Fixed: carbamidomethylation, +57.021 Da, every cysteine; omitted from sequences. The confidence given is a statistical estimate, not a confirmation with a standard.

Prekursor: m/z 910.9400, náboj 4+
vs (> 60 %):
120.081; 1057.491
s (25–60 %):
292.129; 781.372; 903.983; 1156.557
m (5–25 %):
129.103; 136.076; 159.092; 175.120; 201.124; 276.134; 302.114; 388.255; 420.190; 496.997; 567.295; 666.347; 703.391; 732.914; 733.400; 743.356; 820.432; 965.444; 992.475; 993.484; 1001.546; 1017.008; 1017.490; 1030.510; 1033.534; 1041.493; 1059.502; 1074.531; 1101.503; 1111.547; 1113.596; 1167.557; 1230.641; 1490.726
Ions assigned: y3 +LQK at 388.255, y5 +YD at 666.347, y6 +D at 781.372, y8 +FE at 1057.491, y9 +V at 1156.557, y21+++ at 820.432, y26+++ at 1030.510, b3 +SGF at 292.129, b4 +Q at 420.190, y1-H2O at 129.103, internal LS at 201.124, internal FQ at 276.134, internal DW at 302.114, imm F at 120.081, imm Y at 136.076, imm W at 159.092
Leading candidate: SGFQMDWLSEPHPVKPTFIGTQVFEDYDLQK selected as M+1, 80% or SGFQMDWLSEPHPVKPTFIGTQ[Deamidated]VFEDYDLQK, 10%
The 1 Da shift has two readings: isotope or deamidation.
From protein: Methionine synthase (MTR, Q99707) | Position in protein: 938-968 | Precursor neutral mass: 3639.731 Da (M+1 peak)

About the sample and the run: Sample from Homo sapiens. The digest was prepared with trypsin. Fragment ions were generated by HCD.